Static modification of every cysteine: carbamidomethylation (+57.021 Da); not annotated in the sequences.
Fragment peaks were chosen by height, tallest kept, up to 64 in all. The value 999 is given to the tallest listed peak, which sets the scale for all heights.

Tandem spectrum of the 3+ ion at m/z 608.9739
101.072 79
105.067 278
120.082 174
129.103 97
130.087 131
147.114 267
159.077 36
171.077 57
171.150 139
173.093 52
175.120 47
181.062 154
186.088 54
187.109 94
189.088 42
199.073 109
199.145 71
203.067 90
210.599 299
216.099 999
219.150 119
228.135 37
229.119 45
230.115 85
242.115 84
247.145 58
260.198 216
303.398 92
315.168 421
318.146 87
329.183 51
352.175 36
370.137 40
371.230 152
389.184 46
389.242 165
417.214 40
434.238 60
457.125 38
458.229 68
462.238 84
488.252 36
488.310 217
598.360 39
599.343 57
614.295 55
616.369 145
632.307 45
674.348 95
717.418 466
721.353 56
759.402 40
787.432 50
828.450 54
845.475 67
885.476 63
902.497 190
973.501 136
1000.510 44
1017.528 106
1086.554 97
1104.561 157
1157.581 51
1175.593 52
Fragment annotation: 101.072 is immonium Q | 120.082 is immonium F | 129.103 is y1-H2O+ | 130.087 is y1-NH3+ | 147.114 is y1+ | 159.077 is internal AS | 171.077 is internal ST-H2O | 173.093 is internal TA | 186.088 is internal GQ | 189.088 is internal ST | 199.073 is b2-NH3+ | 203.067 is internal SD | 216.099 is b2+ | 219.150 is internal VF-CO | 228.135 is internal QV | 229.119 is internal VE | 230.115 is internal QT | 247.145 is internal VF | 260.198 is y2+ | 315.168 is b3+ | 329.183 is internal TQV | 371.230 is y3-H2O+ | 389.242 is y3+ | 458.229 is internal TQVE | 462.238 is b4+ | 488.310 is y4+ | 598.360 is y5-H2O+ | 599.343 is y5-NH3+ | 616.369 is y5+ | 632.307 is b6-H2O+ | 717.418 is y6+ | 721.353 is b7+ | 828.450 is y7-NH3+ | 845.475 is y7+ | 885.476 is y8-NH3+ | 902.497 is y8+ | 1017.528 is y9+ | 1086.554 is y10-H2O+ | 1104.561 is y10+ | 1157.581 is y11-H2O+ | 1175.593 is y11+
Ranked matches: {"SQVFSTASDGQTQVEIK": "almost certain"}
Modifications: none; Formula: C77H125N21O30; Theoretical neutral mass: 1823.8901 Da; Matched intensity: 73%; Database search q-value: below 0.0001; Protein match: Heat shock 70 kDa protein cognate 5 (Hsc70-5, P29845); Protein positions: 469-485; Protein's organism: Drosophila melanogaster; Residues the ladder does not order: S1-Q2, S5-T6

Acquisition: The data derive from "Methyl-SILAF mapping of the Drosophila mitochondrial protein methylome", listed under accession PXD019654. The sample comes from Drosophila melanogaster. Proteins were cut into peptides with trypsin. Fragment ions were generated by HCD.